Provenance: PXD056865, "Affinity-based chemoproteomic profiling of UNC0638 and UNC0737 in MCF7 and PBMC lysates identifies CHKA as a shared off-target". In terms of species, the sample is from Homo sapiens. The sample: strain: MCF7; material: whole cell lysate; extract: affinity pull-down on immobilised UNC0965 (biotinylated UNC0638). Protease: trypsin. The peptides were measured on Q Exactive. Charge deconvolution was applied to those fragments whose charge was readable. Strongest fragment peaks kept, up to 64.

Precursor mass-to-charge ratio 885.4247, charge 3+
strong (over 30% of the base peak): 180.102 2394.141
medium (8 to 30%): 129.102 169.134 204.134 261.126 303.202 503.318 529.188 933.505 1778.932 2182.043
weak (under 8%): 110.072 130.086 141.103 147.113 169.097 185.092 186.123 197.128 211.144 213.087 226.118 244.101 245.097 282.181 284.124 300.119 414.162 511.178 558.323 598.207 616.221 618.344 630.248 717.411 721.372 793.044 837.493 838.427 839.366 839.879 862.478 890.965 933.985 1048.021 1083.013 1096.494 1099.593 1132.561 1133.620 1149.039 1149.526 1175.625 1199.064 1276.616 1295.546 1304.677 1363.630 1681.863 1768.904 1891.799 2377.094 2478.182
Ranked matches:
- IM[Oxidation]PDSNDSPPAEREPGEVVDSLVGK (99%)
Elemental formula: C111H180N30O43S
Calculated mass: 2653.2541 Da
Precursor mass error: -0.7 ppm
Backbone bonds with an ion: 13 of 24
Protein match: Spindlin-1 (SPIN1, Q9Y657)
Precursor neutral mass: 2653.252 Da
Order taken from the database: I1-M2, N6-S8, P10-E14, P15-V18, S21-L22
Fragment matches: 147.113: y1 +K | 204.134: y2 +G | 303.202: y3 +V | 503.318: y5 +SL | 618.344: y6 +D | 717.411: y7 +V | 1099.593: y11 | 1681.863: y16 | 1778.932: y17 +P | 1048.021: y20^2+ +NDS | 2182.043: y21 +S | 1149.039: y22^2+ +D | 2394.141: y23 +P | 261.126: b2 +IM[Oxidation] | 129.102: y1-H2O | 130.086: y1-NH3 | 186.123: y2-H2O | 1083.013: y21-NH3^2+ | 2377.094: y23-NH3 | 197.128: b2-CH4SO | 141.103: PA-CO internal | 169.097: PA internal | 185.092: SP internal | 213.087: PD internal | 245.097: M[Oxidation]P internal | 284.124: EPG internal | 300.119: PDS internal | 414.162: PDSN internal | 529.188: PDSND internal | 616.221: PDSNDS internal